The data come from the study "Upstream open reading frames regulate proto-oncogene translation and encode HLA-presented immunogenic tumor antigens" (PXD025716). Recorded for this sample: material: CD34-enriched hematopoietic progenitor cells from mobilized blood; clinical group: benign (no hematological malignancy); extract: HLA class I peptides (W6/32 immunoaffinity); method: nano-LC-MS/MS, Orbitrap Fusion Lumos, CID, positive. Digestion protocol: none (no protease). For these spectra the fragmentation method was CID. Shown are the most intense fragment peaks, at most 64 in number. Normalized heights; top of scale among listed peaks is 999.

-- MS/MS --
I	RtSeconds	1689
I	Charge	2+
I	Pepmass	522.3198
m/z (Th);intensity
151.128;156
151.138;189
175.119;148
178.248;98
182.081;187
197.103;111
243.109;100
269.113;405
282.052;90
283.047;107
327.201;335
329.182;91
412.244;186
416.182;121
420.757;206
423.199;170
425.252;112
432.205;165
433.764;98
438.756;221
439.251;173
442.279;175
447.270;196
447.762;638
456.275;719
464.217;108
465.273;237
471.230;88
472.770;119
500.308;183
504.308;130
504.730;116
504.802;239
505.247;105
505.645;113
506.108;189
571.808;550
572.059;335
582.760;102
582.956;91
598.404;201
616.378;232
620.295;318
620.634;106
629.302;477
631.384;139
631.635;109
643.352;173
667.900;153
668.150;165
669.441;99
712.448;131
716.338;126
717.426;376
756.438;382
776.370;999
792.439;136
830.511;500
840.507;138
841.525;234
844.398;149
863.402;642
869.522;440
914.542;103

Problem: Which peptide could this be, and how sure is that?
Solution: GRLTSQLLR, 99%

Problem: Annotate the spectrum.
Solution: 175.119 = y1; 197.103 = b2-NH3; 616.378 = y5; 643.352 = b6; 717.426 = y6; 756.438 = b7; 830.511 = y7; 841.525 = a8; 869.522 = b8
Looks chimeric with: AENRSAFSY/2 at m/z 522.74, with 182.081 = y1; 269.113 = y2; 416.182 = y3; 471.230 = b4; 629.302 = b6; 776.370 = b7; 844.398 = y7; 863.402 = b8